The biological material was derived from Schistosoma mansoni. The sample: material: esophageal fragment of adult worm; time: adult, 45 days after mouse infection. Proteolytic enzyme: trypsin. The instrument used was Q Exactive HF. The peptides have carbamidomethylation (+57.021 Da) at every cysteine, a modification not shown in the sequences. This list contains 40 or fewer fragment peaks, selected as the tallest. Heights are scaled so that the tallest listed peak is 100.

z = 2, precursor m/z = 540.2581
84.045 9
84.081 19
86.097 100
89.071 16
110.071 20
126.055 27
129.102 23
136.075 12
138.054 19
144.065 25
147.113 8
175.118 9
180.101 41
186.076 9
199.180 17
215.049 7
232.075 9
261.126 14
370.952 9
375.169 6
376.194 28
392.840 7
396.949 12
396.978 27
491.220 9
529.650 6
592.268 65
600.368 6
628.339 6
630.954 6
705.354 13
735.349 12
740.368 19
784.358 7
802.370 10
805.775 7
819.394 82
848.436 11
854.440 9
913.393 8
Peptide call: LM(ox)NLTDSNR (secure, 99%)
Error: -5.6 ppm | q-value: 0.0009 | Order not shown by the fragments: L1-M2, S7-N8
Fragment ions:
imm L/I 86.097
y(1) 175.118
b(2) 261.126
b(3) 375.169
y(3) 376.194
y(4) 491.220
y(5) 592.268
y(6) 705.354
y(7)-NH3 802.370
y(7) 819.394